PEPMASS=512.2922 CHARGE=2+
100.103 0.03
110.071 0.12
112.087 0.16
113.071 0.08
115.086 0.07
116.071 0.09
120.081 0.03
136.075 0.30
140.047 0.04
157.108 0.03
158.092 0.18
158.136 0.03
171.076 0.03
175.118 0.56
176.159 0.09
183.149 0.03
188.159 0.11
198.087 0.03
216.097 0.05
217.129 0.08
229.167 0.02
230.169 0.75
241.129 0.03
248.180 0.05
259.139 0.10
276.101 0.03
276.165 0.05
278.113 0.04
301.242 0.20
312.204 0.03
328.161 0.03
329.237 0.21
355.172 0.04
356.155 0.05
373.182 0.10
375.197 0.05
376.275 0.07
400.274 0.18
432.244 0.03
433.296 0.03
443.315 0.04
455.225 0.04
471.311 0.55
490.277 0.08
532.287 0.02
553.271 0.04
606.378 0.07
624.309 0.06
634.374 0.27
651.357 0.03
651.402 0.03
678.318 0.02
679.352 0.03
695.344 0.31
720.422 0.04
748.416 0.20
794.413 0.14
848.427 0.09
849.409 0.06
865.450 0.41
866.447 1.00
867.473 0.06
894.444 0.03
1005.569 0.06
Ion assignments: [(112.087, "imm(R-NH3)"), (136.075, "imm(Y)"), (157.108, "y1-H2O"), (158.092, "y1-NH3"), (175.118, "y1"), (198.087, "int. NT-H2O"), (216.097, "int. NT"), (230.169, "intact tag"), (259.139, "y2-NH3"), (276.165, "y2"), (278.113, "int. YN"), (301.242, "a1"), (329.237, "b1"), (373.182, "y3-NH3"), (400.274, "b2"), (443.315, "a3"), (471.311, "b3"), (553.271, "y4"), (606.378, "a4"), (624.309, "y5"), (634.374, "b4"), (678.318, "y6-NH3"), (695.344, "y6"), (720.422, "a5"), (748.416, "b5")]
Candidates, best first:
* (tmt)-VAAYNTR 99%
Modified residues: a TMT 6/10/11-plex tag on the N-terminus; Bond coverage: 6 of 6; Protein: Uncharacterized protein (NEMVEDRAFT_v1g231946, A7RKZ0); Position in protein: 536-542; Observed mass: 1022.570 Da; Residues whose order the peaks leave open: none

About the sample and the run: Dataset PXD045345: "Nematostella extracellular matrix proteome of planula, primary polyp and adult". Species sampled: Nematostella vectensis. Protease: trypsin. The instrument in this experiment was Q Exactive.